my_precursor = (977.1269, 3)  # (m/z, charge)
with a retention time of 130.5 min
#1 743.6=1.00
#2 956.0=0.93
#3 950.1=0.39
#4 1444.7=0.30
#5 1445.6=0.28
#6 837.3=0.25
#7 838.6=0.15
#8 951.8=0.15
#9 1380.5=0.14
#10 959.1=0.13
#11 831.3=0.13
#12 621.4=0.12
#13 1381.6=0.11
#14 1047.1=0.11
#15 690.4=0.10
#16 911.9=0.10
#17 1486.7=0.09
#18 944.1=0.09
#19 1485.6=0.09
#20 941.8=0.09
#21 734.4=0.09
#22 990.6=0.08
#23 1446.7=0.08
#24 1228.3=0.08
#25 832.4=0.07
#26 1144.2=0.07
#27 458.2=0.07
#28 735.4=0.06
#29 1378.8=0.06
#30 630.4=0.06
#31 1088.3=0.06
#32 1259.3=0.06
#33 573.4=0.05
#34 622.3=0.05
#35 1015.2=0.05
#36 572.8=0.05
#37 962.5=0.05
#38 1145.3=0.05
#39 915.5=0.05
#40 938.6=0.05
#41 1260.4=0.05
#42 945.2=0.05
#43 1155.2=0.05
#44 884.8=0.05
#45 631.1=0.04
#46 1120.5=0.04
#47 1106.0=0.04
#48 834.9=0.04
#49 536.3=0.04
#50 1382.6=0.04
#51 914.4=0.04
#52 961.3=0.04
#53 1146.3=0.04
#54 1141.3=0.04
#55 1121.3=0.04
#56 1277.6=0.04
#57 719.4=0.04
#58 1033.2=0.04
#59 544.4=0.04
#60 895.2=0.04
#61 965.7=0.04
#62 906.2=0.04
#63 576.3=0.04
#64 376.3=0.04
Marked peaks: [(458.2, "b2"), (544.4, "y8^2"), (572.8, "y9^2"), (576.3, "y4"), (621.4, "b3"), (622.3, "b3 13C"), (630.4, "y10^2"), (690.4, "y5"), (734.4, "y12-H2O^2"), (743.6, "y12^2"), (831.3, "b5"), (832.4, "b5 13C"), (837.3, "y6"), (950.1, "y7"), (990.6, "b15^2"), (1047.1, "b16^2"), (1120.5, "b17^2"), (1155.2, "y19^2"), (1444.7, "b10"), (1445.6, "b10 13C"), (1485.6, "y12"), (1486.7, "y12 13C")]
Proposed peptide: (+229.16)-VEYPIM(+15.99)YSTDPEN(+0.98)GHIFNC(+57.02)IQR - high, 90%
Matched intensity: 50% | From protein: Glutathione S-transferase 3, mitochondrial (MGST3, O14880) | Species: Homo sapiens | Neutral mass: 2928.359 Da | Residues whose order the peaks leave open: V1-E2, P4-I5, M6-D10, P11-E12, C19-R22

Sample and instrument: The sample material stems from Homo sapiens. The sample: run type: fraction series; material: hiPSC-derived pancreatic endocrine cells and adult pancreatic islets (mixed in TMT pool); extract: basic pH reversed-phase peptide fraction. Peptides were produced with trypsin as the protease. Acquisition details: instrument Orbitrap Fusion, fragmentation CID. Expect fragment mass errors of up to 0.5 m/z.